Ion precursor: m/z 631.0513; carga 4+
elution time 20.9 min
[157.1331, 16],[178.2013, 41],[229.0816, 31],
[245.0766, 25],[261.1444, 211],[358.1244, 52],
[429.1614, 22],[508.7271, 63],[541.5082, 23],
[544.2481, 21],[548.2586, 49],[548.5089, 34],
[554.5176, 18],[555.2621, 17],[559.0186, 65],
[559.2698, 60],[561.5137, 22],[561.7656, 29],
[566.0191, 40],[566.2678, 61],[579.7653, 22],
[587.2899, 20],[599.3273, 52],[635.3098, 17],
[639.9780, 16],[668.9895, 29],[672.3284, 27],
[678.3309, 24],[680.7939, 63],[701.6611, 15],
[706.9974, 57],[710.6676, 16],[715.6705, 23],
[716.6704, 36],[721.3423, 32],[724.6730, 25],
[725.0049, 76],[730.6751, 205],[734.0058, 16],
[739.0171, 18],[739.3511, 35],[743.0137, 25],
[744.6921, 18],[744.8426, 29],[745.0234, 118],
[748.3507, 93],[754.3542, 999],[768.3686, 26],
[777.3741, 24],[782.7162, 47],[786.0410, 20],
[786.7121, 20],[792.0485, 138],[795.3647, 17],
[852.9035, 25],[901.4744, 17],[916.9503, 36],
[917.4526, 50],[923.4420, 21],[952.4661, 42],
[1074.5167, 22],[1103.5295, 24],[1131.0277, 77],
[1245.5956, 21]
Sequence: (+42.01)-ADEAKMRGDAASDKTKQGTDAALE
Match confidence: 0.99
Mods: acetylation on the N-terminus; Precursor mass error: -0.0 ppm; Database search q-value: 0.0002; Precursor neutral mass: 2520.176 Da; Order taken from the database: A1-D2, K5-M6, R7-D9, S12-D13, K16-Q17, G18-D20
Peak labels:
m/z 229.0816: b2
m/z 245.0766: internal-DE
m/z 261.1444: y2
m/z 358.1244: b3
m/z 429.1614: b4
m/z 508.7271: b9²⁺
m/z 544.2481: b10²⁺
m/z 579.7653: b11²⁺
m/z 680.7939: b13²⁺
m/z 706.9974: b20³⁺
m/z 730.6751: b21³⁺
m/z 744.8426: b14²⁺
m/z 754.3542: b22³⁺
m/z 792.0485: b23³⁺
m/z 795.3647: b15²⁺
m/z 917.4526: y18²⁺
m/z 923.4420: b17²⁺
m/z 1131.0277: b22²⁺

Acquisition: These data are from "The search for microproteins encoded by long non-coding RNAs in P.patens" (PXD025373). The sample material stems from Physcomitrium patens. Sample conditions: material: gametophore; extract: endogenous peptides. Peptides analyzed as is, no protease digest. MS2 spectra: HCD, acquired on Q Exactive HF.